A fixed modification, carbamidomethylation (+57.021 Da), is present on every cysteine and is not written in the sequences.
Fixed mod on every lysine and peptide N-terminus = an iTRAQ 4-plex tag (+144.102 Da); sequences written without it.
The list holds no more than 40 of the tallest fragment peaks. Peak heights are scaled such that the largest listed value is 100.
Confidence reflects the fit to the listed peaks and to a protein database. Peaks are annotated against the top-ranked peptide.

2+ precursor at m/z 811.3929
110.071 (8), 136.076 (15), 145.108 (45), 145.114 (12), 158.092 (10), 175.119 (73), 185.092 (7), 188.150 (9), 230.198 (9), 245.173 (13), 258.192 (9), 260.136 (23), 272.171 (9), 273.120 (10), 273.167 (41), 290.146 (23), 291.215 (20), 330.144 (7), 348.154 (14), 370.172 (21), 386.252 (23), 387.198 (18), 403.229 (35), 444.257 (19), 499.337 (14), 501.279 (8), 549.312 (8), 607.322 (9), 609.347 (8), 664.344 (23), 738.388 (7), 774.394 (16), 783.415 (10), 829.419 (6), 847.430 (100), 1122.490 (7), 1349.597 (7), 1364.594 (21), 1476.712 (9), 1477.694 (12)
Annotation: 175.119: y_1, 290.146: y_2, 403.229: y_3, 1364.594: y_12, 258.192: b_1, 158.092: y_1-NH3, 273.120: y_2-NH3, 230.198: a_1, 145.108: whole tag
Peptide: LPSQSNMMADIN(deam)R
Confidence in the match: favoured, 75%
Also possible: anything else (outside chance, 25%)
Precursor neutral mass: 1620.771 Da

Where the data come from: The sample originates from Mus musculus. Sample conditions: material: sperm; itraq mix: Cmtm4 knockout and wild type. Digestion was done with trypsin. Mass spectrometer: Q Exactive.